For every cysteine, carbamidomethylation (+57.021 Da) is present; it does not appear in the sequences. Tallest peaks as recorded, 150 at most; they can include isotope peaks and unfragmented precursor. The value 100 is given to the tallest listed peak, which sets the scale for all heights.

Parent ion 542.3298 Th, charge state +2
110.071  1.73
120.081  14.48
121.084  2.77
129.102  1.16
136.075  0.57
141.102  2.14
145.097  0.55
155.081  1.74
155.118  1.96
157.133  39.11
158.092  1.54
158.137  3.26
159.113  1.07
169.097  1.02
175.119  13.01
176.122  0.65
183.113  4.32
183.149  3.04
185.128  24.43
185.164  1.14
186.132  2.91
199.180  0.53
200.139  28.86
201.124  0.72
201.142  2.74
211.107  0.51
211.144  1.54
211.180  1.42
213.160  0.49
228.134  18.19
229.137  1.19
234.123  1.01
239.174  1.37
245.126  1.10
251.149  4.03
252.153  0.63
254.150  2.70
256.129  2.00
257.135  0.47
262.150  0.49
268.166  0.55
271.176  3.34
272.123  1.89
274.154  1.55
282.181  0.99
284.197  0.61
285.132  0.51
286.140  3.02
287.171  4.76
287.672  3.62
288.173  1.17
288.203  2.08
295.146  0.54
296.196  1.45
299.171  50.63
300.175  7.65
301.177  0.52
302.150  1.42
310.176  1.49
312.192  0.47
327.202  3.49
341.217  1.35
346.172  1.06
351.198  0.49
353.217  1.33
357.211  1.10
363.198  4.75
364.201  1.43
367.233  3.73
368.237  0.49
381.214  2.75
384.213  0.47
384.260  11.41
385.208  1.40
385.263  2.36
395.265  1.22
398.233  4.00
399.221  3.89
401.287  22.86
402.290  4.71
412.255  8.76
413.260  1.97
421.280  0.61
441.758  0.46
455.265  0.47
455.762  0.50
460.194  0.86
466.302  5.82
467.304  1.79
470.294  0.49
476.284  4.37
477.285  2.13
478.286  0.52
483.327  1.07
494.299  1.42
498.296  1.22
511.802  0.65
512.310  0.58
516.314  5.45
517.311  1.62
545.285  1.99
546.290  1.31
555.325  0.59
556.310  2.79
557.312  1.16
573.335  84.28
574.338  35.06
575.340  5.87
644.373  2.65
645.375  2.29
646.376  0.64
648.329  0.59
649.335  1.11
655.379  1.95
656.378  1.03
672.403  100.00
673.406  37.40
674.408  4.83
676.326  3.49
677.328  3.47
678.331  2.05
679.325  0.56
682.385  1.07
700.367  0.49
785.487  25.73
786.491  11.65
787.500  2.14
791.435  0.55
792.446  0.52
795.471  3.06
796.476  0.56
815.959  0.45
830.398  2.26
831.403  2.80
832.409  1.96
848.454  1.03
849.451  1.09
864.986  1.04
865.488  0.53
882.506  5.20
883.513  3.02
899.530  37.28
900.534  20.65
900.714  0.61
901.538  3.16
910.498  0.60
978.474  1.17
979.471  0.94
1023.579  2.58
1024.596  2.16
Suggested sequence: ALNIVGDLLR, probability 99%
Matched intensity: 81%
Bonds covered: 8 of 9
Observed mass: 1082.645 Da
Labelled peaks: [(175.119, "y1"), (288.203, "y2"), (401.287, "y3"), (516.314, "y4"), (573.335, "y5"), (287.171, "y5++"), (672.403, "y6"), (785.487, "y7"), (899.530, "y8"), (185.128, "b2"), (299.171, "b3"), (412.255, "b4"), (158.092, "y1-NH3"), (384.260, "y3-NH3"), (555.325, "y5-H2O"), (556.310, "y5-NH3"), (655.379, "y6-NH3"), (882.506, "y8-NH3"), (441.758, "y8-NH3++"), (494.299, "b5-NH3"), (157.133, "a2"), (271.176, "a3"), (185.164, "int(IV-CO)"), (200.139, "int(LN-CO)"), (213.160, "int(IV)"), (228.134, "int(LN)"), (272.123, "int(VGD)"), (286.140, "int(GDL)"), (327.202, "int(NIV)"), (341.217, "int(LNI)"), (385.208, "int(IVGD)"), (399.221, "int(GDLL)"), (158.137, "a2 M+1"), (176.122, "y1 M+1"), (186.132, "b2 M+1"), (201.142, "int(LN-CO) M+1"), (229.137, "int(LN) M+1"), (287.672, "y5++ M+1"), (288.173, "y5++ M+2"), (300.175, "b3 M+1"), (301.177, "b3 M+2"), (385.263, "y3-NH3 M+1"), (402.290, "y3 M+1"), (413.260, "b4 M+1"), (557.312, "y5-NH3 M+1"), (574.338, "y5 M+1"), (575.340, "y5 M+2"), (656.378, "y6-NH3 M+1"), (673.406, "y6 M+1"), (674.408, "y6 M+2"), (786.491, "y7 M+1"), (787.500, "y7 M+2"), (883.513, "y8-NH3 M+1"), (900.534, "y8 M+1"), (901.538, "y8 M+2")]

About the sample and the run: Sample: Homo sapiens. For these spectra the fragmentation method was HCD.